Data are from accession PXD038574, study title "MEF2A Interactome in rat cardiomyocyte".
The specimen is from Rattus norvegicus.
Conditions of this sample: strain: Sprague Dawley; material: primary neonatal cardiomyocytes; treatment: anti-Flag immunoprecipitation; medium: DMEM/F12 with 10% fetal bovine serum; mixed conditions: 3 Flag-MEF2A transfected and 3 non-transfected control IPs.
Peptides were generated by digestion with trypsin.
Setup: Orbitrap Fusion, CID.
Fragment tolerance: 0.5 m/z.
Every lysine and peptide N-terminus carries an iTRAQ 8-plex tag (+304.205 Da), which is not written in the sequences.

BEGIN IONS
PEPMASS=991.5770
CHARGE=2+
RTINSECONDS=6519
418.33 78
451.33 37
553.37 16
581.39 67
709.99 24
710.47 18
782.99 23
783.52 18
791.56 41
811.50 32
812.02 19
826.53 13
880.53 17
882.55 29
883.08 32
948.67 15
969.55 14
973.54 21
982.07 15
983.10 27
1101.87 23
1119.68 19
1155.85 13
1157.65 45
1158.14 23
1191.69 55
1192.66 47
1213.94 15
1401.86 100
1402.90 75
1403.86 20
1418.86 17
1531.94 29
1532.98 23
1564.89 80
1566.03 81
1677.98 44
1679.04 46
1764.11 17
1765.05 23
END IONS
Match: IYPLPHMYVIK
Confidence in the match: almost certain
PTMs: only the fixed ones
Formula: C82[13C]14H152N20[15N]2O20S
Share of listed intensity explained: 60%
Bonds covered: 6 of 10
Measured neutral mass: 1981.139 Da
Order not fixed by the main ion series: P3-L4, P5-M7, Y8-V9
Fragment ions: y1 at 451.33 | y4 at 826.53 | y7 at 1191.69 | y9 at 1401.86 | y10 at 1564.89 | y10++ at 782.99 | b1 at 418.33 | b2 at 581.39 | b4 at 791.56 | b9 at 1418.86 | b9++ at 709.99 | b10 at 1531.94 | a2 at 553.37 | y7 isotope at 1192.66 | y9 isotope at 1402.90 | b10 isotope at 1532.98 | y10 isotope at 1566.03